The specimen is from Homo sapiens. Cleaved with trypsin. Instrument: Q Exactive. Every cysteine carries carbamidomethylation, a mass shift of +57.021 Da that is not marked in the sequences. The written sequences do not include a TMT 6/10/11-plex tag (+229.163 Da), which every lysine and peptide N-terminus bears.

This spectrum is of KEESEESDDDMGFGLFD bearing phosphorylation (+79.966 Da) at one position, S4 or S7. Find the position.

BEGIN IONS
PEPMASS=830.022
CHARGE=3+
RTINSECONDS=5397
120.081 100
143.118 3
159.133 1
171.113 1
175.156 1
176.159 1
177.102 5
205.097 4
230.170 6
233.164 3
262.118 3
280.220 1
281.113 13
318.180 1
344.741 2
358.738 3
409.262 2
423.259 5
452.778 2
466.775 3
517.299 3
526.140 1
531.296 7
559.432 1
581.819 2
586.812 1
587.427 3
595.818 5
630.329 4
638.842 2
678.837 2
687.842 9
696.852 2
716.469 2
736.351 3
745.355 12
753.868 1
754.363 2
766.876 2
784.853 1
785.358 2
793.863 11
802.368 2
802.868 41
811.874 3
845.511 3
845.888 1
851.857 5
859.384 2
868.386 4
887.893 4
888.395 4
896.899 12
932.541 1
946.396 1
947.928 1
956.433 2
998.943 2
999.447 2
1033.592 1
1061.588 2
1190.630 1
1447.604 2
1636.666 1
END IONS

The modification resides on S7; written in full, KEESEES[Phospho]DDDMGFGLFD. b4^2 at 466.775, b5^2 at 531.296 and b6^2 at 595.818: consistent with S7, not with S4.

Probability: 99%
Peak identities: 281.113 [y2]; 587.427 [b1]; 716.469 [b2]; 358.738 [b2^2]; 845.511 [b3]; 423.259 [b3^2]; 932.541 [b4]; 466.775 [b4^2]; 1061.588 [b5]; 531.296 [b5^2]; 1190.630 [b6]; 595.818 [b6^2]; 851.857 [b10^2]; 586.812 [b6-18^2]; 630.329 [b7-98^2]; 687.842 [b8-98^2]; 745.355 [b9-98^2]; 802.868 [b10-98^2]; 868.386 [b11-98^2]; 896.899 [b12-98^2]; 998.943 [b14-98^2]; 559.432 [a1]; 1033.592 [a5]; 143.118 [internal-GL-28]; 171.113 [internal-GL]; 177.102 [internal-GF-28]; 205.097 [internal-GF]; 262.118 [internal-GFG]; 318.180 [internal-FGL]; 120.081 [imm(F)]; 230.170 [tag ion]; 999.447 [b14-98^2+i]